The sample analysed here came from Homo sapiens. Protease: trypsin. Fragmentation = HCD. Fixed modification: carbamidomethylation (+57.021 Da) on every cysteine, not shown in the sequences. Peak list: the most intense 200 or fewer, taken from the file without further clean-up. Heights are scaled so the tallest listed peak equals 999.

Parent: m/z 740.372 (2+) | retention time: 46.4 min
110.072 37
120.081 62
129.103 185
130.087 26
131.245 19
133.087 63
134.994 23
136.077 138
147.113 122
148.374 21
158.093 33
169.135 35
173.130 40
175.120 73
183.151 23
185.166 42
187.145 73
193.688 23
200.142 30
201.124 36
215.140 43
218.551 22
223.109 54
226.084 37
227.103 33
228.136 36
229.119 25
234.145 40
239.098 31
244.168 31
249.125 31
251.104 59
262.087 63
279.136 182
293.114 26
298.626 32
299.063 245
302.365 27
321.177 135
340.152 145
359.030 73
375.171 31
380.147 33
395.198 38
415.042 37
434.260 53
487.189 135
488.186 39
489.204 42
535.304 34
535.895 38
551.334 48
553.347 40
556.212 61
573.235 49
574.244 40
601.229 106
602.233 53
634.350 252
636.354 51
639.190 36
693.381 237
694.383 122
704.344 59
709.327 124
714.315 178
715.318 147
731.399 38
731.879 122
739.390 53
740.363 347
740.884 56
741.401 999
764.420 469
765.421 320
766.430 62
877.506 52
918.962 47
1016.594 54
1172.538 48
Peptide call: Q[+0.9840]DLMNIAGTTLSSK (moderate, 65%) / QDLMN[+0.9840]IAGTTLSSK (very weak, 20%)
The fragments leave the site open.
From protein: T-complex protein 1 subunit beta (CCT2, P78371); Location: 157-170; Organism: Homo sapiens; Measured neutral mass: 1478.729 Da
Annotation, taking the likeliest candidate: y8 (764.420), y8 iso1 (765.421), y7 (693.381), y1-H2O (129.103), b3-H2O (340.152), y3 (321.177), y1 (147.113), y7 iso1 (694.383), y8 iso2 (766.430), y4 (434.260), y9 (877.506), y6 (636.354), b4 (489.204), y2 (234.145), y5 (535.304), y1-NH3 (130.087)